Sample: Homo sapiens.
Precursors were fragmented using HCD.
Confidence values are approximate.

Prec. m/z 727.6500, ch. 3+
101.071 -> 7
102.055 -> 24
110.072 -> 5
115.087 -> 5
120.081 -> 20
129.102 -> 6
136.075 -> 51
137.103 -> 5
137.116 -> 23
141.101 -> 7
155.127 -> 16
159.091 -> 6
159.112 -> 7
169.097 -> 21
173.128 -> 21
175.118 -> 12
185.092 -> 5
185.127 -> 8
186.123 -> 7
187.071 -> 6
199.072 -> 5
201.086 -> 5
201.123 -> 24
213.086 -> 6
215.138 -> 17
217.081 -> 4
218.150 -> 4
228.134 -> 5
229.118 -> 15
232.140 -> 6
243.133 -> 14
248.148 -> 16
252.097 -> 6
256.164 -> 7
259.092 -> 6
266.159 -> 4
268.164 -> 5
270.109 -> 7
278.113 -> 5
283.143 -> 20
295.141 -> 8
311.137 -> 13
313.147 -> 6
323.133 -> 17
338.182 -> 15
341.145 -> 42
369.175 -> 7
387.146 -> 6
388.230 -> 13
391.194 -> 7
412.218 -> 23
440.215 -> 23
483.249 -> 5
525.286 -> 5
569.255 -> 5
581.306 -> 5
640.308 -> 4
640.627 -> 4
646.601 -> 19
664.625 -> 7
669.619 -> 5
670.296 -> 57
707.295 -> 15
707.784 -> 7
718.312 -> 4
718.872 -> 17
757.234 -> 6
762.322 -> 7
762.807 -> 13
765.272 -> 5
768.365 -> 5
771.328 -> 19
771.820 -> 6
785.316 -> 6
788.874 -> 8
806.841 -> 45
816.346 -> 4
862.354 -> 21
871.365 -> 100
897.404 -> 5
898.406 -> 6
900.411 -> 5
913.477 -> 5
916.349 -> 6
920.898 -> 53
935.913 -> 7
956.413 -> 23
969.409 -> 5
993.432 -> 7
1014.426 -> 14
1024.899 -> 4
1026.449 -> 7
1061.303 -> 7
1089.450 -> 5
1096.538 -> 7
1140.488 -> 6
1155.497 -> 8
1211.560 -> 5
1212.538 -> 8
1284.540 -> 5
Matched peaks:
y15^2	871.365
y18^3	670.296
y16^2	920.898
y14^2	806.841
b4	341.145
imm(E)	102.055
y17^2	956.413
b5	440.215
a5	412.218
y15-18^2	862.354
y13^2	771.328
b4-18	323.133
y12^2	707.295
y13-17^2	762.807
y4	388.230
y1	175.118
b11	1155.497
b3	270.109
y13-18^2	762.322
imm(Q)	101.071
b10	1026.449
b3-18	252.097
y2	232.140
b12	1284.540
b9	897.404
y5	525.286
b6	569.255
imm(H)	110.072
internal PAV	268.164
b8	768.365
y6	640.308
Proposed peptide: N(deam)GPAVEAQEEEEEQDHGVGR - 99%
Monoisotopic mass: 2179.9254 Da; Cleavages seen: 16 of 19; Organism: Homo sapiens; Measured neutral mass: 2179.928 Da